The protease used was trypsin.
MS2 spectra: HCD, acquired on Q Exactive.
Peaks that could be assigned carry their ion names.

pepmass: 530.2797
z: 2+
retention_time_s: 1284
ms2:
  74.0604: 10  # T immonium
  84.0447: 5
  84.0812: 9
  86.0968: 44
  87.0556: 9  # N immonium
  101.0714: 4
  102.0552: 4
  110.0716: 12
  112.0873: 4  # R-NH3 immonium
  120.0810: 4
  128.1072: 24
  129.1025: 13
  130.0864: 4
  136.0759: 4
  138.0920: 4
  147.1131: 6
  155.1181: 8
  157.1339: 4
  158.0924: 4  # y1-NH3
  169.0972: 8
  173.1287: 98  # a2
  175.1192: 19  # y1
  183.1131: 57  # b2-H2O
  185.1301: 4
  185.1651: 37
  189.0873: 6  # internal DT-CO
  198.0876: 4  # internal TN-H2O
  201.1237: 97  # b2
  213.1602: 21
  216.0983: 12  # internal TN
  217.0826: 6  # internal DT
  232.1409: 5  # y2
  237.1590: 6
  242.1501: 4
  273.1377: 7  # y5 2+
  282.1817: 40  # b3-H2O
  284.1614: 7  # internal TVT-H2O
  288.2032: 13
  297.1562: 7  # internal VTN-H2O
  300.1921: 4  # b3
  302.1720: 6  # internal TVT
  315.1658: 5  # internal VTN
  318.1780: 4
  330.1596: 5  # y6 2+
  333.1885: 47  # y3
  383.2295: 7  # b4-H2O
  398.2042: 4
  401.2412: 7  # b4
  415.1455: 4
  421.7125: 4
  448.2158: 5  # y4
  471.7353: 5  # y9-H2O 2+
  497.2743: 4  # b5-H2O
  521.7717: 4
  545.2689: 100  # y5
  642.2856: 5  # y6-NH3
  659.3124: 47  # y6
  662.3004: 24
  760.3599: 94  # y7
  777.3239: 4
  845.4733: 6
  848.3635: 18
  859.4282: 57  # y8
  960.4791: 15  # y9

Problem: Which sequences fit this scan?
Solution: VTVTNPDTGR
Certainty: confident

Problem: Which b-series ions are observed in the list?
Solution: b2, b3 and b4.

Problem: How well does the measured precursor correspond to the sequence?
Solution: By calculation the m/z is 530.2751, which means an error of +8.7 ppm.

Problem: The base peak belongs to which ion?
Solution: m/z 545.2689, ion y5, the last 5 residues (PDTGR), charge 1+.